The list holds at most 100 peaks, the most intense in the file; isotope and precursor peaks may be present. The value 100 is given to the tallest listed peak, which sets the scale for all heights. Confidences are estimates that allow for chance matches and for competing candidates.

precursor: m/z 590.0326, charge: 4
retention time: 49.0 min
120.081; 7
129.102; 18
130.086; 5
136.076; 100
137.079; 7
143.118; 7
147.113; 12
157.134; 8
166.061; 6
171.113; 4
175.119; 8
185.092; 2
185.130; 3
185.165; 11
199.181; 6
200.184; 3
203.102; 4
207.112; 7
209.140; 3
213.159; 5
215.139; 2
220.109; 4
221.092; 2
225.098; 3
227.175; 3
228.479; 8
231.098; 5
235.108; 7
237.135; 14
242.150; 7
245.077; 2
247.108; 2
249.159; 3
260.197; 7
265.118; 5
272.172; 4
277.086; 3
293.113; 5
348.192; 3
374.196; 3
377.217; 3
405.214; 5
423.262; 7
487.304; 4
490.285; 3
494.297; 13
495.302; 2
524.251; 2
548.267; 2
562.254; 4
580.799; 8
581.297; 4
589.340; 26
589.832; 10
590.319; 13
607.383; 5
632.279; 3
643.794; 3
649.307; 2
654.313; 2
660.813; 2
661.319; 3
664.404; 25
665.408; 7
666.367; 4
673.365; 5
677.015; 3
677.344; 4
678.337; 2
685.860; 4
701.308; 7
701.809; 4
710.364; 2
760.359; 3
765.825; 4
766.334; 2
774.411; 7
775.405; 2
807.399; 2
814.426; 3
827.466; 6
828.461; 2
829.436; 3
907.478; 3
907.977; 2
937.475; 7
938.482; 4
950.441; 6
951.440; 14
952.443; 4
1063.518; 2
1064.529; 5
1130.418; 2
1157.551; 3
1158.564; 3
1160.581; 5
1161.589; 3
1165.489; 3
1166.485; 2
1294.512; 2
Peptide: VHHEEKAYEYDEYGLAYIK (secure, 99%)
Elemental formula: C109H153N25O34 | Monoisotopic mass: 2356.1012 Da | Precursor mass error: +0.0 ppm | Share of listed intensity explained: 52% | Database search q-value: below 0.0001 | Protein match: Zinc finger protein 655 (ZNF655, Q8N720) | Location: 351-369
Annotated peaks: y1 = 147.113, y2 = 260.197, y3 = 423.262, y4 = 494.297, y5 = 607.383, y6 = 664.404, y7 = 827.466, b2 = 237.135, b3 = 374.196, b5 = 632.279, b10(2+) = 643.794, b11(2+) = 701.308, b12(2+) = 765.825, y1-H2O = 129.102, y1-NH3 = 130.086, a2 = 209.140, int. GL-CO = 143.118, int. LA-CO = 157.134, int. GL = 171.113, int. LA = 185.130, int. AY-CO = 207.112, int. YG = 221.092, int. AY = 235.108, int. GLA = 242.150, int. DE = 245.077, int. YE-CO = 265.118, int. YE = 293.113, int. LAY = 348.192, int. YGLA = 405.214, imm Y = 136.076, imm Y isotope = 137.079, y4 isotope = 495.302, y6 isotope = 665.408, b11(2+) isotope = 701.809

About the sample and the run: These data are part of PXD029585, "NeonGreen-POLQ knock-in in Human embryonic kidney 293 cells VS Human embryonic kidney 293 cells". The biological material was derived from Homo sapiens. Pull-down of endogenously NeonGreen-tagged DNA polymerase theta (Polθ) from nuclear extracts of HEK-293T knock-in cells to identify its binding partners, compared with the same beads incubated in extracts of untagged parental HEK cells. The study addresses how Polθ repairs DNA double-strand breaks in mitosis and interacts with homologous recombination proteins; three independent experiments were analysed. The protease here was trypsin. MS2 spectra: HCD, acquired on Orbitrap Exploris 480.